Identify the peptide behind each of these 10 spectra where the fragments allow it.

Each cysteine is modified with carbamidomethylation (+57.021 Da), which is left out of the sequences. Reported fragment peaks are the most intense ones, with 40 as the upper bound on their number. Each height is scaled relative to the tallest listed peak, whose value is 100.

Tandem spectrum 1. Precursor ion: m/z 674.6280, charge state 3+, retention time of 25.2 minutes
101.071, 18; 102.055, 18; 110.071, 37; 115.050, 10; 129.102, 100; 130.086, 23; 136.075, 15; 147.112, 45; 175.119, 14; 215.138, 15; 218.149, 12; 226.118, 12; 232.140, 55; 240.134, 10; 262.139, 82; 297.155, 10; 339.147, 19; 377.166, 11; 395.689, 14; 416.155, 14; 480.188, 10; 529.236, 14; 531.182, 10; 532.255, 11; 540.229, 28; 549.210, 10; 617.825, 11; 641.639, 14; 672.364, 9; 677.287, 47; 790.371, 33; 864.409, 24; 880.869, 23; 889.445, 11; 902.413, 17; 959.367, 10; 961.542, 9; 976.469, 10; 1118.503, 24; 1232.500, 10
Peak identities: y1 +K (147.11), y2 +D (262.14), y3 +D (377.17), y4 +Y (540.23), y5 +H (677.29), y5 2+ (339.15), y6 +I (790.37), y6 2+ (395.69), y7 +V (889.45), y8 +S (976.47), y9 2+ +S (532.26), b2 +GG (115.05), b6 (529.24), b10 (959.37), b10 2+ (480.19), b13 +SSV (1232.50), b17 2+ (880.87), y1-H2O (129.10), y1-NH3 (130.09), int(HYD) (416.16), int(HYDD) (531.18), immonium E (102.06), immonium H (110.07), immonium Y (136.08)
Peptide call: GGGDNKEGEDSSVIHYDDK
Confidence: confident
Could also be: none in contention
Monoisotopic mass: 2020.8610 Da | Protein match: Chromodomain-helicase-DNA-binding protein 4 (CHD4, Q14839)

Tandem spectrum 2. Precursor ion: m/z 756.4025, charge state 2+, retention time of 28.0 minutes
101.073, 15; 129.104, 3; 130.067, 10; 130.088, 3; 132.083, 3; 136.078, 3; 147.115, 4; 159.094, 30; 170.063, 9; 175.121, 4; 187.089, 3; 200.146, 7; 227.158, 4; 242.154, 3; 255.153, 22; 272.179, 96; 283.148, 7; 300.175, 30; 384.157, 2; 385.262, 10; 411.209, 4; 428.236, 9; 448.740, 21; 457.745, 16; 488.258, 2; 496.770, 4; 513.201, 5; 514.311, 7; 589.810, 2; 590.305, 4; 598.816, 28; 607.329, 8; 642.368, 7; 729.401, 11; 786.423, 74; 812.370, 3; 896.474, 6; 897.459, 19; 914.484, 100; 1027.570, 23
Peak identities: y1 +R (175.12), y2 +P (272.18), y3 +L (385.26), y4 +E (514.31), y5 +Q (642.37), y6 +S (729.40), y7 +G (786.42), y8 +Q (914.48), y8 2+ (457.75), y9 +L (1027.57), y10 2+ +W (607.33), y8-H2O (896.47), y8-NH3 (897.46), y8-H2O 2+ (448.74), y10-NH3 2+ (598.82), int(LQ) (242.15), int(WL) (300.18), int(WLQ) (428.24), immonium Q (101.07), immonium W (159.09)
Peptide call: [Carbamyl]-VRWLQGSQELPR
Confidence: confident
Could also be: none in contention
Monoisotopic mass: 1510.8005 Da

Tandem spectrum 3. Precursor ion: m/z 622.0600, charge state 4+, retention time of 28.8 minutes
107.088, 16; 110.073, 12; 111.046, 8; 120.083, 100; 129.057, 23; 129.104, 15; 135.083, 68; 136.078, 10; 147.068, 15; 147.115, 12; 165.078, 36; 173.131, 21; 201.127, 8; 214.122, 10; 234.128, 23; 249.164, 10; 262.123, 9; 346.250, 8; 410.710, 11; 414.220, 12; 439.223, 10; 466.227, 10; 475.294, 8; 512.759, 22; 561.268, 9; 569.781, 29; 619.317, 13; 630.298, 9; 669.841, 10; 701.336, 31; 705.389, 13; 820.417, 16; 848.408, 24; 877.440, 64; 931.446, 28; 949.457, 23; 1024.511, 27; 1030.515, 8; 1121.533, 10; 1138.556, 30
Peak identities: y1 +K (147.12), y3 +AK (346.25), y4 +E (475.29), y6 +TE (705.39), y7 +D (820.42), y7 2+ (410.71), y8 +G (877.44), y8 2+ (439.22), y9 +F (1024.51), y9 2+ (512.76), y10 +N (1138.56), y10 2+ (569.78), y11 2+ +V (619.32), y12 2+ +T (669.84), y1-H2O (129.10), y10-NH3 (1121.53), y10-NH3 2+ (561.27), int(TV-CO) (173.13), int(TV) (201.13), int(VN) (214.12), int(NF-CO) (234.13), int(NF) (262.12), int(LYH) (414.22), immonium H (110.07), immonium F (120.08), immonium Y (136.08)
Peptide call: [Carbamyl]-KKLYHSEAFTVNFGDTEEAKK
Confidence: confident
Could also be: none in contention
Monoisotopic mass: 2484.2285 Da | Protein match: Alpha-1-antitrypsin (SERPINA1, P01009)

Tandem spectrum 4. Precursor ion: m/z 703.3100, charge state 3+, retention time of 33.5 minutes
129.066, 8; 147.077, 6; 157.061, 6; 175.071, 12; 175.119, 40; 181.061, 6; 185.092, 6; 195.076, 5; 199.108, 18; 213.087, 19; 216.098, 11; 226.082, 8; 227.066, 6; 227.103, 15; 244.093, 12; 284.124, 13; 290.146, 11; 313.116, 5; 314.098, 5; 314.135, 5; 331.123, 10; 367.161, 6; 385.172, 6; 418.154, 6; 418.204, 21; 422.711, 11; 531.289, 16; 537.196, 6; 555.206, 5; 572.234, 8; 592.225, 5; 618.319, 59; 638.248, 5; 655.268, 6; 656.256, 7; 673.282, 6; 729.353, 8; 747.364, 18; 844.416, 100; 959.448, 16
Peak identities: y1 +R (175.12), y2 +D (290.15), y3 +Q (418.20), y4 +L (531.29), y5 +S (618.32), y6 +E (747.36), y7 +P (844.42), y7 2+ (422.71), y8 +D (959.45), b2 +SS (175.07), b6 (572.23), b7 +T (673.28), y6-H2O (729.35), b2-H2O (157.06), b6-NH3 (555.21), b7-H2O (655.27), b7-NH3 (656.26), a2 (147.08), int(N[Deamidated]P-CO) (185.09), int(PE-CO) (199.11), int(N[Deamidated]P) (213.09), int(SQ) (216.10), int(PE) (227.10), int(QD) (244.09), int(SQD-H2O) (313.12), int(PES) (314.14), int(SQD) (331.12)
Peptide call: SSN[Deamidated]PNATSSSSQDPESLQDR
Confidence: leaning
Could also be: SSNPN[Deamidated]ATSSSSQDPESLQDR [doubtful]
These differ only in where the modification sits.
Protein match: Plasma protease C1 inhibitor (SERPING1, P05155)

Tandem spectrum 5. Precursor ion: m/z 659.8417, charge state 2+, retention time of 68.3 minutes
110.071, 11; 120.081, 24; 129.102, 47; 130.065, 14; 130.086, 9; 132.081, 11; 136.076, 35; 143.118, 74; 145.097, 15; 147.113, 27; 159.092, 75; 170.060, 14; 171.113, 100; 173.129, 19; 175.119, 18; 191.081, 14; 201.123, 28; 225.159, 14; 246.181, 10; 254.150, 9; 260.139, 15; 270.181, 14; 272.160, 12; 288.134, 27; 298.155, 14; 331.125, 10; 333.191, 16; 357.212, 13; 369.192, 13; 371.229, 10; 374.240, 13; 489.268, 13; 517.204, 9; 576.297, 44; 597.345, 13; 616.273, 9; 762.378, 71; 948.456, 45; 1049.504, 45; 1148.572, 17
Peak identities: y1 +K (147.11), y2 +V (246.18), y3 +Q (374.24), y4 +D (489.27), y5 +S (576.30), y6 +W (762.38), y7 +W (948.46), y8 +T (1049.50), y9 +V (1148.57), b2 +VA (171.11), b3 +V (270.18), b4 +T (371.23), y1-H2O (129.10), y1-NH3 (130.09), y3-NH3 (357.21), a2 (143.12), int(VT-CO) (173.13), int(VT) (201.12), int(AVT-H2O) (254.15), int(TW-CO) (260.14), int(AVT) (272.16), int(TW) (288.13), int(SDQ) (331.13), int(WSDQ) (517.20), immonium W (159.09)
Peptide call: VAVTWWSDQVK
Confidence: confident
Could also be: none in contention
Monoisotopic mass: 1317.6717 Da | Protein match: Dihydropyrimidinase (DPYS, Q14117)

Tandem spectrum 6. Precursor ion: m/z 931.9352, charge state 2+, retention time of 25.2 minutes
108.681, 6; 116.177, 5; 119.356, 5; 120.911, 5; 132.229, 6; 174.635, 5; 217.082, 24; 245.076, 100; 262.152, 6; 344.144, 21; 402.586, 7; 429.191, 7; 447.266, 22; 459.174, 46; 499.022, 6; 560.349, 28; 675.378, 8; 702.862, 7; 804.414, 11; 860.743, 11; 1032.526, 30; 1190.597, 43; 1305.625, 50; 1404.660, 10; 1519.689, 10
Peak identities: y2 +SR (262.15), y4 +GK (447.27), y5 +L (560.35), y6 +D (675.38), y7 +E (804.41), y9 +VE (1032.53), y11 +GT (1190.60), y12 +D (1305.63), b2 +DE (245.08), b3 +V (344.14), b4 +D (459.17), a2 (217.08)
Peptide call: DEVDVDGTVEEDLGKSR
Confidence: confident
Could also be: none in contention
Monoisotopic mass: 1861.8541 Da | Protein match: Endoplasmin (HSP90B1, P14625)

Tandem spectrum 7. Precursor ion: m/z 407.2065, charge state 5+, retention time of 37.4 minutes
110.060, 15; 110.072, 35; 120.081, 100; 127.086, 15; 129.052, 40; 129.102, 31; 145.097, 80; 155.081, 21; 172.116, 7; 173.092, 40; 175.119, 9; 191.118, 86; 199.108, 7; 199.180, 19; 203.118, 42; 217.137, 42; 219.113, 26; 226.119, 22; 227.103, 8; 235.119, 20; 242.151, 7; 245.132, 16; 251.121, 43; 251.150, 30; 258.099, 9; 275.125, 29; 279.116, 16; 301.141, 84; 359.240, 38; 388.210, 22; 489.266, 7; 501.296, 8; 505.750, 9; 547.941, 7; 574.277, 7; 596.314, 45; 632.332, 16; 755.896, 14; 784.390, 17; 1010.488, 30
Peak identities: y5 (596.31), y7 +ST (784.39), y9 +PE (1010.49), y9 2+ (505.75), y10 2+ +H (574.28), y13 2+ +IIH (755.90), y14 3+ +M (547.94), b2 +AT (173.09), y1-H2O (129.10), b2-H2O (155.08), b3-H2O (226.12), a2 (145.10), int(IHH) (388.21), int(IIHH) (501.30), immonium H (110.07), immonium F (120.08)
Peptide call: ATAFMIIHHPESTPHQSK
Confidence: fairly confident
Could also be: none in contention
Monoisotopic mass: 2030.9996 Da | Protein match: Beta-taxilin (TXLNB, Q8N3L3)

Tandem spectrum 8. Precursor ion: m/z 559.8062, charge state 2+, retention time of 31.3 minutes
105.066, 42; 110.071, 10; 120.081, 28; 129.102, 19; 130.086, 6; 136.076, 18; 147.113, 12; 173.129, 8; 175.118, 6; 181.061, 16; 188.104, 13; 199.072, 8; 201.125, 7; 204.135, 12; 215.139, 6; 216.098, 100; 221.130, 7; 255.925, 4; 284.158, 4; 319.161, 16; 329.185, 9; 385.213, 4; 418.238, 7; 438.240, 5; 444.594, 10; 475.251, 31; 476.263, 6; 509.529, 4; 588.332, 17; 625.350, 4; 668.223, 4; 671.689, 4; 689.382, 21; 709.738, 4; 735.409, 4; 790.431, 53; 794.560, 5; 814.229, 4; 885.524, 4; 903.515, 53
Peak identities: y1 +K (147.11), y2 +G (204.14), y3 +D (319.16), y5 +GV (475.25), y6 +L (588.33), y7 +T (689.38), y8 +T (790.43), y9 +L (903.52), b2 +SQ (216.10), b3 +L (329.19), y1-H2O (129.10), y1-NH3 (130.09), b2-NH3 (199.07), a2 (188.10), int(LT) (215.14)
Peptide call: SQLTTLGVDGK
Confidence: confident
Could also be: none in contention
Monoisotopic mass: 1117.5979 Da | Protein match: Apolipoprotein M (APOM, O95445)

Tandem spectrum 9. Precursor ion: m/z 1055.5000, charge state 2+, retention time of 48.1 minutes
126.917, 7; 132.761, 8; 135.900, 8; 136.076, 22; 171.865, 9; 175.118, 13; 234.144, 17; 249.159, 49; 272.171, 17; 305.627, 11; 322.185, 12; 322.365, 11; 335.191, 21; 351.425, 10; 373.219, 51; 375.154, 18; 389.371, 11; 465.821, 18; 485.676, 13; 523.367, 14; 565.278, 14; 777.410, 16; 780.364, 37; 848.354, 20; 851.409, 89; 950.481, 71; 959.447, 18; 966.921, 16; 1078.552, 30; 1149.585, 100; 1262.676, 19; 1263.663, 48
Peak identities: y2 +SK (234.14), y3 +T (335.19), y5 +TE (565.28), y7 +TN (780.36), y8 +A (851.41), y9 +V (950.48), y10 +Q (1078.55), y11 +A (1149.59), y12 +L (1262.68), b4 (375.15), b8 (848.35), y18-H2O 2+ (959.45)
Peptide call: SSEAMNDILAQVATNTETSK
Confidence: confident
Could also be: none in contention
Monoisotopic mass: 2108.9896 Da | Protein match: AP-1 complex subunit gamma-1 (AP1G1, O43747)

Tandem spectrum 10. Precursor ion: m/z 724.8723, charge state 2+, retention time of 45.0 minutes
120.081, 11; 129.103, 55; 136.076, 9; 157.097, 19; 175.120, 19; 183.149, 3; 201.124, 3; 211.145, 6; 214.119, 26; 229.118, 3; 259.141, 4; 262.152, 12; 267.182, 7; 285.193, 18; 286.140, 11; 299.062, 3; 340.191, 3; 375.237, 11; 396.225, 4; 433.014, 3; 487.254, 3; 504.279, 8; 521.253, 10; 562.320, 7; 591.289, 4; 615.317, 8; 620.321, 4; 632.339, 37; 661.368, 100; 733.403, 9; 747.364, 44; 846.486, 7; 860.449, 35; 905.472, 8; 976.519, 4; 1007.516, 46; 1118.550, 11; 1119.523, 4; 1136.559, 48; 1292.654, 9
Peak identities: y1 +R (175.12), y2 +S (262.15), y3 +L (375.24), y4 +E (504.28), y5 +Q (632.34), y6 +D (747.36), y7 +I (860.45), y8 +F (1007.52), y9 +E (1136.56), y11 +GV (1292.65), b2 +GV (157.10), b3 +G (214.12), y4-NH3 (487.25), y5-NH3 (615.32), y9-H2O (1118.55), a2 (129.10), int(LS) (201.12), int(VE) (229.12), int(GVE) (286.14), immonium F (120.08)
Peptide call: GVGVEFIDQELSR
Confidence: confident
Could also be: none in contention
Monoisotopic mass: 1447.7307 Da | Protein match: 26S proteasome non-ATPase regulatory subunit 6 (PSMD6, Q15008)

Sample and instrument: The biological material was derived from Homo sapiens. Fragmentation | HCD.